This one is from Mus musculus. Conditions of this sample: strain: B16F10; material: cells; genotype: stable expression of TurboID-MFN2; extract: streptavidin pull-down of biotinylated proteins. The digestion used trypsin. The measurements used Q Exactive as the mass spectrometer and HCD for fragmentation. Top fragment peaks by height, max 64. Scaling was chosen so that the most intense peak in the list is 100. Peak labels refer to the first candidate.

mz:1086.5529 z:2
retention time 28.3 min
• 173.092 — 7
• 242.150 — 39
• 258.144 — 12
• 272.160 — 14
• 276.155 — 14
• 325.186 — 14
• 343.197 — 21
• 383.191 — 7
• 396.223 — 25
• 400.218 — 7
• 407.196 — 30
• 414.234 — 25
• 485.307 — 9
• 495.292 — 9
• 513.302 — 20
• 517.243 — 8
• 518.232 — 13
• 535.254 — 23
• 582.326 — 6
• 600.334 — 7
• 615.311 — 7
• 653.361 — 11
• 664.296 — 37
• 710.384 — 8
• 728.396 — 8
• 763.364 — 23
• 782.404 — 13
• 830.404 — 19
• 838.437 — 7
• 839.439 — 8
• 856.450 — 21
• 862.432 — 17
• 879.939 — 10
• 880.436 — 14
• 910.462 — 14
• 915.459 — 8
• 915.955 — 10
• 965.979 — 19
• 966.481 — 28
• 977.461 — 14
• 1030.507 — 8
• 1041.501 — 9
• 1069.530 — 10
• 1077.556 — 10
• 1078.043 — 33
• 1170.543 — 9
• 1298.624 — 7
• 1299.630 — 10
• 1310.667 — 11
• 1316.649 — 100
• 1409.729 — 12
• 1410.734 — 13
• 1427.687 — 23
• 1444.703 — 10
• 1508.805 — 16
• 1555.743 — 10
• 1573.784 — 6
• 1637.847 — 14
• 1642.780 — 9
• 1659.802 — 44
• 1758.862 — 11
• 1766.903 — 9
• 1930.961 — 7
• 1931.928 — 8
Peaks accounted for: y2 276.155 | y3 407.196 | y4 535.254 | y5 664.296 | y6 763.364 | y7 862.432 | y8 977.461 | y11 1316.649 | y12 1444.703 | y14 1659.802 | y14^2 830.404 | y15 1758.862 | y15^2 879.939 | y16^2 915.459 | y17 1930.961 | y17^2 965.979 | b2 242.150 | b3 343.197 | b4 414.234 | b5 513.302 | b6 600.334 | b7 728.396 | b8 856.450 | b12 1310.667 | b13 1409.729 | b14 1508.805 | b15 1637.847 | y2-H2O 258.144 | y4-H2O 517.243 | y4-NH3 518.232 | y11-NH3 1299.630 | y12-NH3 1427.687 | y13-NH3 1555.743 | y14-NH3 1642.780 | b3-H2O 325.186 | b4-H2O 396.223 | b5-H2O 495.292 | b6-H2O 582.326 | b7-H2O 710.384 | b8-H2O 838.437 | a5 485.307 | parent-NH3^2 1078.043 | int(TA) 173.092 | int(TAV) 272.160 | int(QTAV) 400.218 | int(PNKDVV) 653.361 | b8-H2O+i 839.439 | y15^2+i 880.436 | y16^2+i 915.955 | y17^2+i 966.481 | b13+i 1410.734
Shortlist: {"LQTAVSQQPNKDVVEQMEK": "99%"}
Error: +0.9 ppm | Share of listed intensity explained: 88% | Cleavages seen: 14 of 18 | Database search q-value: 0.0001 | Taxon: Mus musculus | Neutral mass: 2171.091 Da